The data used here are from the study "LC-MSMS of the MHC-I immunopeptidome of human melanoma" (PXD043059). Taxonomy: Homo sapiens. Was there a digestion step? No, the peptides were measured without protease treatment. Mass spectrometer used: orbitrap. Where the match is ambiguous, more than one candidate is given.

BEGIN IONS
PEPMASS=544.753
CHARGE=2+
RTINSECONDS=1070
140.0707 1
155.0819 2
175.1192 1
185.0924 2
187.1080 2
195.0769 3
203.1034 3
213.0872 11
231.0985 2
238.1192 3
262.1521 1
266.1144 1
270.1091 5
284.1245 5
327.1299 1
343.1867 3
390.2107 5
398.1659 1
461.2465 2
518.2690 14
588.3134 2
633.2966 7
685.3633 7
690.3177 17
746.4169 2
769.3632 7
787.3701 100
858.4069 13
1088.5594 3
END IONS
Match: ETAPGDGAGASR
ID confidence: 0.99
Could also be: none found
Modifications: none; Elemental formula: C42H69N15O19; Intensity explained: 87%; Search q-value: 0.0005; From protein: Rho-associated protein kinase 2 (ROCK2, O75116); Position in protein: 15-26; Taxon: Homo sapiens
Peak labels:
ion	m/z
internal PG	155.0819
y1	175.1192
a2	203.1034
b2-H2O	213.0872
b2	231.0985
y2	262.1521
internal PGD	270.1091
b3-H2O	284.1245
internal PGDG	327.1299
y4	390.2107
internal PGDGA	398.1659
y5	461.2465
y6	518.2690
y7	633.2966
y8	690.3177
y9-H2O	769.3632
y9	787.3701
y10	858.4069